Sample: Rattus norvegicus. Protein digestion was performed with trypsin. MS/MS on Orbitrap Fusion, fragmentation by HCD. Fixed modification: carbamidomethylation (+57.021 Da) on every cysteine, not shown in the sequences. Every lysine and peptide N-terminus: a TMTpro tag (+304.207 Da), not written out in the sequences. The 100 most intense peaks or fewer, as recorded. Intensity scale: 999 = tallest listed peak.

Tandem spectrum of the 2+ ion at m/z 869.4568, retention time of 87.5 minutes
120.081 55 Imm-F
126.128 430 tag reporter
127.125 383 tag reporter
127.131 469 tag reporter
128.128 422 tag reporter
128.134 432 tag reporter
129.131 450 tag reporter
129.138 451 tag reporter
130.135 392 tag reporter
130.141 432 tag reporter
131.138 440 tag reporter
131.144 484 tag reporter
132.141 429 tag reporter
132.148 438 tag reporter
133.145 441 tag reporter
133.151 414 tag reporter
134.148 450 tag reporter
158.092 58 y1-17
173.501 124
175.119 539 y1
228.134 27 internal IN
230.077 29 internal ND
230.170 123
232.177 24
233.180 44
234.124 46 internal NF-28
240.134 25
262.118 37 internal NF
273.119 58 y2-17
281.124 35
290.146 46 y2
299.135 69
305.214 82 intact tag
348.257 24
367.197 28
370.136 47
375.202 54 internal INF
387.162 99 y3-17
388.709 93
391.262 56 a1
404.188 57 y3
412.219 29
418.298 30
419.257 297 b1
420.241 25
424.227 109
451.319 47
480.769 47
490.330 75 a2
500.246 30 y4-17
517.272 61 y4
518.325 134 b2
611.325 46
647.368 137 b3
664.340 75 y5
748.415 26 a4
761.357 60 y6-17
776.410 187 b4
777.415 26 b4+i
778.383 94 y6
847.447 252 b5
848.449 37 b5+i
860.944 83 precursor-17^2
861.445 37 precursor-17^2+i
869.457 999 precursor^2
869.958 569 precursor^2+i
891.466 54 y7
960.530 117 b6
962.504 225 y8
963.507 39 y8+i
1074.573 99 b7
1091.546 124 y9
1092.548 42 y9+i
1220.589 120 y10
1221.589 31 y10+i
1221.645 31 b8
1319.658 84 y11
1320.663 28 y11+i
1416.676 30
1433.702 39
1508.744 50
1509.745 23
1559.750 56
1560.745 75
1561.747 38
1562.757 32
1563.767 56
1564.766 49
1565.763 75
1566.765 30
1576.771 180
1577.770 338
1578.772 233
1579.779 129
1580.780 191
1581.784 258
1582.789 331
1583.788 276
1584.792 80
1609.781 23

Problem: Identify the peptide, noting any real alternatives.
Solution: NVEEAINFINDR [99%]

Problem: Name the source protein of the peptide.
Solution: Aldehyde dehydrogenase family 3 member A2 (Aldh3a2, P30839), residues 344 to 355.

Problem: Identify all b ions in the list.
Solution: b1, b2, b3, b4, b5, b6, b7 and b8.

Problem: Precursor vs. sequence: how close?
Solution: Calculation gives m/z 869.4582, hence an error of -1.6 ppm.

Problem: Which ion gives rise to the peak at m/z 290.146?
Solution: The annotation at m/z 290.146 is y2, which stands for the last 2 residues (DR), charge 1+.